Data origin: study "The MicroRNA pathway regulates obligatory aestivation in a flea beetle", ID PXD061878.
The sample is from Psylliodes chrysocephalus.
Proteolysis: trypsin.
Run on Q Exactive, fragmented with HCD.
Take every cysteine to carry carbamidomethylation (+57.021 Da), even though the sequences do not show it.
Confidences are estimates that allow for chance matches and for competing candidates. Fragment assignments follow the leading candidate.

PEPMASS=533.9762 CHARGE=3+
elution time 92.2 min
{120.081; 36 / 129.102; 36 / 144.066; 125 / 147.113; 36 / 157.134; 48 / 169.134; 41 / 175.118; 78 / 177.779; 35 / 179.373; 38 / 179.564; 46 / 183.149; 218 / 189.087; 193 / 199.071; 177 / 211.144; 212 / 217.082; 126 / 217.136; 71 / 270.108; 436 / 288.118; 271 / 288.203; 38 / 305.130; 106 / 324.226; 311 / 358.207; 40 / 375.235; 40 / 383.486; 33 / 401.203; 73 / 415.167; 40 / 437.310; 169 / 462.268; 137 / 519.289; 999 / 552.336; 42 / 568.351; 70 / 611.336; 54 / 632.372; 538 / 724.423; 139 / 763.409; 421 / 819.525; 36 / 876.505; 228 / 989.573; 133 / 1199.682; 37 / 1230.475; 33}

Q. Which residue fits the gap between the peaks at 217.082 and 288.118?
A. The gap comes to 71.036. The residue that fits is alanine (A), residue mass 71.037.

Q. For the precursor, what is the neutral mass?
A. The neutral mass is 1598.907 Da, from (m/z − 1.00728) × 3.

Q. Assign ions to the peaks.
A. 175.118: y1, 288.203: y2, 375.235: y3, 462.268: y4, 519.289: y5, 632.372: y6, 763.409: y7, 876.505: y8, 989.573: y9, 217.082: b2, 288.118: b3, 401.203: b4, 611.336: b6, 724.423: b7, 358.207: y3-NH3, 199.071: b2-H2O, 270.108: b3-H2O, 189.087: a2, 183.149: internal IP-CO, 211.144: internal IP, 324.226: internal IPL, 437.310: internal IPLL, 568.351: internal PLLLM

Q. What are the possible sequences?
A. DTAIPLLLMLGSSLR
P(correct): 99%

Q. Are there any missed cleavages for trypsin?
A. None present.